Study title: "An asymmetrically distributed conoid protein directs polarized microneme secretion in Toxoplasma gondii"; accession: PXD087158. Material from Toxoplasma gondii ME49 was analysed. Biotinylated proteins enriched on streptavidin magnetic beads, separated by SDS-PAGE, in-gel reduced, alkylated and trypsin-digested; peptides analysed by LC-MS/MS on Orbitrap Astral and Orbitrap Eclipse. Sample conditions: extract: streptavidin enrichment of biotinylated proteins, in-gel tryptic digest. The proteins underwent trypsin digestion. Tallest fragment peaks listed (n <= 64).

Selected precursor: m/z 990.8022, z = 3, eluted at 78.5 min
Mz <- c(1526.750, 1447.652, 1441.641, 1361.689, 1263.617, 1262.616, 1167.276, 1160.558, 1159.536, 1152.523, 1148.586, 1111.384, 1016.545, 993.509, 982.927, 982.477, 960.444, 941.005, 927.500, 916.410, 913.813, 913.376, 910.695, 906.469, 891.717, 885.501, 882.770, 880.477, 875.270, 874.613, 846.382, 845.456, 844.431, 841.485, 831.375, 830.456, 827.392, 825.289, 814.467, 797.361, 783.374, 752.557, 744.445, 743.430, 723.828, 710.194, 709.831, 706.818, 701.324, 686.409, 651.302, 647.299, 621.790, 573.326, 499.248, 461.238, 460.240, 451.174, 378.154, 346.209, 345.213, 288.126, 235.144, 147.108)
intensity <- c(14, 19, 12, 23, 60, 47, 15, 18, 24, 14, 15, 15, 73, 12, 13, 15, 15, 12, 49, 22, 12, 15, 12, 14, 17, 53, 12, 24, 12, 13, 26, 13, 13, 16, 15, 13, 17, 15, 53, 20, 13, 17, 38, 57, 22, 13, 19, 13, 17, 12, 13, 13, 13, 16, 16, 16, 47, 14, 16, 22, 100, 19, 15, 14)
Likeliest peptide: EADPTKGFNAQTGEYVDMMAAGIIDPTK (very high)
Modifications: none
Formula: C128H200N32O45S2
Theoretical neutral mass: 2969.3787 Da
Measured neutral mass: 2969.385 Da
Order taken from the database: E1-N9, A10-Q11, T12-G13, D17-M18, P26-K28
Peak identities: y3 at 345.21, y4 at 460.24, y5 at 573.33, y6 at 686.41, y7 at 743.43, y8 at 814.47, y9 at 885.50, y10 at 1016.55, y12 at 1262.62, y13 at 1361.69, y15++ at 827.39, b9 at 960.44, b11 at 1159.54, b14++ at 723.83, b12-H2O++ at 621.79, b16-NH3++ at 846.38, y12 iso1 at 1263.62